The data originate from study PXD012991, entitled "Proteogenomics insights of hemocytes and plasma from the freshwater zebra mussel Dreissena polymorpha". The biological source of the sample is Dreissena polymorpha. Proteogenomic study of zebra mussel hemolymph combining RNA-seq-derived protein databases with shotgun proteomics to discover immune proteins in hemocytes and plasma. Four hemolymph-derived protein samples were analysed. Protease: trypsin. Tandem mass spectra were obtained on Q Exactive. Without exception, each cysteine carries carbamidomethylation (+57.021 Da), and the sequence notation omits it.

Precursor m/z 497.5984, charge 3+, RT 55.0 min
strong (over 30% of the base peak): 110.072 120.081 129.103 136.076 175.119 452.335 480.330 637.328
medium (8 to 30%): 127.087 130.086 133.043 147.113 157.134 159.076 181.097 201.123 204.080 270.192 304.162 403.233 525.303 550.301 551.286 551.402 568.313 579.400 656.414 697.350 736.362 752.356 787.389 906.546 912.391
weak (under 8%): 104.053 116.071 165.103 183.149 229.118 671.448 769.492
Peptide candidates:
1) RLPIVCDSFVER (secure)
PTMs: only the fixed ones
Chemical formula: C65H107N19O19S
Theoretical neutral mass: 1489.7711 Da
Mass error: +1.5 ppm
Intensity explained: 57%
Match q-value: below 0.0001
Organism: Dreissena polymorpha
Measured neutral mass: 1489.773 Da
Peak labels: 120.081: imm F, 480.330: b4, 175.119: y1, 452.335: a4, 637.328: y5, 579.400: b5, 752.356: y6, 133.043: imm C(cam), 551.402: a5, 403.233: y3, 270.192: b2, 912.391: y7, 201.123: internal-VE-CO, 550.301: y4, 127.087: b2-NH3++, 304.162: y2, 229.118: internal-VE